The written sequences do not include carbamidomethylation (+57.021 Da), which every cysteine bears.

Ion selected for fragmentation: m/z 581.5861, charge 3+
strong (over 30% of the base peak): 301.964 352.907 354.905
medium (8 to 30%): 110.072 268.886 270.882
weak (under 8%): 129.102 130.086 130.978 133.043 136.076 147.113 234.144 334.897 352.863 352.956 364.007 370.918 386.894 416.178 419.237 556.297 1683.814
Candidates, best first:
  RVYHCDEEEYQSK - very likely
Elemental formula: C73H107N21O27S | Matched intensity: 17% | Bonds covered: 5 of 12 | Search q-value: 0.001 | Observed mass: 1741.736 Da | Residues whose order the peaks leave open: R1-Y3, C5-D6, E7-Q11
Assigned peaks:
- 147.113: y1
- 234.144: y2
- 419.237: b3
- 556.297: b4
- 416.178: b6(2+)
- 129.102: y1-18
- 130.086: y1-17
- 110.072: immonium H
- 133.043: immonium C(cam)
- 136.076: immonium Y

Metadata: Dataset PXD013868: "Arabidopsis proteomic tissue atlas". The material is from Arabidopsis thaliana. Atlas of the proteome and phosphoproteome of 30 tissues of Arabidopsis thaliana Col-0, with protein complex profiling by size-exclusion chromatography in leaf, flower and root, and a seed protein chase experiment with cycloheximide or MG132 over 8 to 24 h. Each sample was deeply fractionated offline, so runs are fractions of samples. Experimental condition: strain: Columbia-0; genotype: wild type. Protease for the digest: trypsin. Run on Q Exactive HF, fragmented with HCD.